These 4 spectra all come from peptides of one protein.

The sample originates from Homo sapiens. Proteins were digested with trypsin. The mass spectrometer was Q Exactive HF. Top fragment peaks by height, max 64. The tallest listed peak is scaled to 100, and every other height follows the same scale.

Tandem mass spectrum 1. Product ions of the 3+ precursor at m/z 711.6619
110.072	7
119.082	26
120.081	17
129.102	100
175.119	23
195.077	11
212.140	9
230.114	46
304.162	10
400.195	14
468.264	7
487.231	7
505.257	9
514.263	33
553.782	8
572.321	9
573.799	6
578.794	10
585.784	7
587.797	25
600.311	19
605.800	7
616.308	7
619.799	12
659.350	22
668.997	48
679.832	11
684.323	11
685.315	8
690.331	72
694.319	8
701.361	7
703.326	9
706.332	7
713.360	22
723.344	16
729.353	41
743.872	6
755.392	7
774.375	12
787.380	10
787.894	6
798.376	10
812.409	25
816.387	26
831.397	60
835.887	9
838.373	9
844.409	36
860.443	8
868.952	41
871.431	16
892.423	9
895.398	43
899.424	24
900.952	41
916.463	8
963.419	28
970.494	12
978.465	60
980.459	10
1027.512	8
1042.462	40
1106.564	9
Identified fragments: 175.119 is y1, 723.344 is y6, 838.373 is y7, 895.398 is y8, 1042.462 is y9, 585.784 is y10^2+, 400.195 is b3, 487.231 is b4, 600.311 is b5, 729.353 is b6, 816.387 is b7, 963.419 is b8, 619.799 is b10^2+, 659.350 is y6-CH4SO, 774.375 is y7-CH4SO, 831.397 is y8-CH4SO, 978.465 is y9-CH4SO, 1106.564 is y10-CH4SO, 553.782 is y10-CH4SO^2+, 798.376 is b7-H2O, 899.424 is b8-CH4SO, 1027.512 is b9-CH4SO, 701.361 is a6, 690.331 is p-CH4SO^3+, 120.081 is immonium F
Assignment: RQDSLESM[Oxidation]KFGDSNTVM[Oxidation]R
Chance of being right: 99%
Other contenders: nothing close

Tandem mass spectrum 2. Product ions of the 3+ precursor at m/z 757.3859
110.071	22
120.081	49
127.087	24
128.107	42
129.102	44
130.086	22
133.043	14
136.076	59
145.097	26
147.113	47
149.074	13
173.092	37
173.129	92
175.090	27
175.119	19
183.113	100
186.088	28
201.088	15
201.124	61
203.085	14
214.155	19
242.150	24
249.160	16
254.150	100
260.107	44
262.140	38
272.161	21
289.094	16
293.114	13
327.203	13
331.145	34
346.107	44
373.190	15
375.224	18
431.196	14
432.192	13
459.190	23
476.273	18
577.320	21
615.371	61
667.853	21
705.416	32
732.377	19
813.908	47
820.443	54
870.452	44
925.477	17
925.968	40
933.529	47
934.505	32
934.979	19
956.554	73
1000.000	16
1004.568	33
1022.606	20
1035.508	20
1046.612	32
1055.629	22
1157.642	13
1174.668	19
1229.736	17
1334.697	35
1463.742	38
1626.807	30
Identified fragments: 147.113 is y1, 262.140 is y2, 375.224 is y3, 476.273 is y4, 577.320 is y5, 705.416 is y6, 820.443 is y7, 933.529 is y8, 1046.612 is y9, 1174.668 is y10, 1334.697 is y11, 667.853 is y11^2+, 1463.742 is y12, 732.377 is y12^2+, 1626.807 is y13, 813.908 is y13^2+, 870.452 is y14^2+, 1000.000 is y16^2+, 201.124 is b2, 272.161 is b3, 129.102 is y1-H2O, 130.086 is y1-NH3, 1157.642 is y10-NH3, 925.477 is y15-H2O^2+, 925.968 is y15-NH3^2+, 183.113 is b2-H2O, 254.150 is b3-H2O, 173.129 is a2, 145.097 is internal-TA-CO, 173.092 is internal-TA, 175.090 is internal-AM-CO, 203.085 is internal-AM, 214.155 is internal-QL-CO, 242.150 is internal-QL, 260.107 is internal-MQ, 293.114 is internal-YE, 331.145 is internal-AMQ, 373.190 is internal-MQL, 432.192 is internal-TAMQ, 133.043 is immonium C(cam), 136.076 is immonium Y
Assignment: VTAMQLYEC[Carbamidomethyl]QLIDKTTLDK
Chance of being right: 99%
Other contenders: nothing close

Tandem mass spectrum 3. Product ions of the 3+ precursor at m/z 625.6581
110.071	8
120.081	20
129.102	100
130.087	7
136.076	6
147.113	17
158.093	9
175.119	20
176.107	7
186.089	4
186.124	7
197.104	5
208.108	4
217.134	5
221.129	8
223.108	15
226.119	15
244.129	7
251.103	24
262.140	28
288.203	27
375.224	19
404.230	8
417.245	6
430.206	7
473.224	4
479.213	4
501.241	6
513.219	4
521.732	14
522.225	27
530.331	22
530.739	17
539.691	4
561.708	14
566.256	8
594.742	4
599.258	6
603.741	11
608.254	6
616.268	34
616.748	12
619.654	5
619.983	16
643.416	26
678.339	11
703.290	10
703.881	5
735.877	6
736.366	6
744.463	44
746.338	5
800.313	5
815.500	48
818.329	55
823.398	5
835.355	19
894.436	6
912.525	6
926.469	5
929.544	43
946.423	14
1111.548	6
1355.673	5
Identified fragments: 175.119 is y1, 288.203 is y2, 417.245 is y3, 530.331 is y4, 643.416 is y5, 744.463 is y6, 815.500 is y7, 929.544 is y8, 430.206 is b4, 501.241 is b5, 616.268 is b6, 818.329 is b8, 946.423 is b9, 530.739 is b10^2+, 566.256 is b11^2+, 158.093 is y1-NH3, 912.525 is y8-NH3, 197.104 is b2-NH3, 800.313 is b8-H2O, 521.732 is b10-H2O^2+, 522.225 is b10-NH3^2+, 619.654 is p-H2O^3+, 619.983 is p-NH3^3+, 186.089 is internal-NA, 244.129 is internal-DK
Assignment: GRSEADSDKNATILELR
Chance of being right: 99%
Other contenders: nothing close

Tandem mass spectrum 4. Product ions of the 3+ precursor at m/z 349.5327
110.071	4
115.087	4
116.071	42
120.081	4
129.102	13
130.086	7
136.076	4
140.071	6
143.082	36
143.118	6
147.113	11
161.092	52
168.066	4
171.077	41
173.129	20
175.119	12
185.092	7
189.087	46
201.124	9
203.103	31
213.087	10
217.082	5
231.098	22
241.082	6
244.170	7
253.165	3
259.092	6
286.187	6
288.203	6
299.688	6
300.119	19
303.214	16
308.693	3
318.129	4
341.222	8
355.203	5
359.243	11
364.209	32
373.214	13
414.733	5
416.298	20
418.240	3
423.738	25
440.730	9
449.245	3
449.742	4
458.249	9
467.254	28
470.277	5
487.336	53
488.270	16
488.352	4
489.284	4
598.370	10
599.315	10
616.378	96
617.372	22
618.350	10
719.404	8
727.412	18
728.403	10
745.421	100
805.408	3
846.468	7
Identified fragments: 147.113 is y1, 303.214 is y2, 416.298 is y3, 487.336 is y4, 244.170 is y4^2+, 616.378 is y5, 308.693 is y5^2+, 745.421 is y6, 373.214 is y6^2+, 846.468 is y7, 423.738 is y7^2+, 467.254 is y8^2+, 201.124 is b2, 129.102 is y1-H2O, 130.086 is y1-NH3, 286.187 is y2-NH3, 598.370 is y5-H2O, 299.688 is y5-H2O^2+, 727.412 is y6-H2O, 364.209 is y6-H2O^2+, 414.733 is y7-H2O^2+, 458.249 is y8-H2O^2+, 173.129 is a2, 161.092 is internal-ST-CO, 171.077 is internal-ST-H2O, 189.087 is internal-ST, 203.103 is internal-TE-CO, 213.087 is internal-TE-H2O, 231.098 is internal-TE, 241.082 is internal-EE-H2O, 259.092 is internal-EE, 300.119 is internal-STE-H2O, 318.129 is internal-STE
Assignment: ISTEEAIRK
Chance of being right: 99%
Other contenders: nothing close

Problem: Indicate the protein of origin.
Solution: Desmoplakin (DSP, P15924).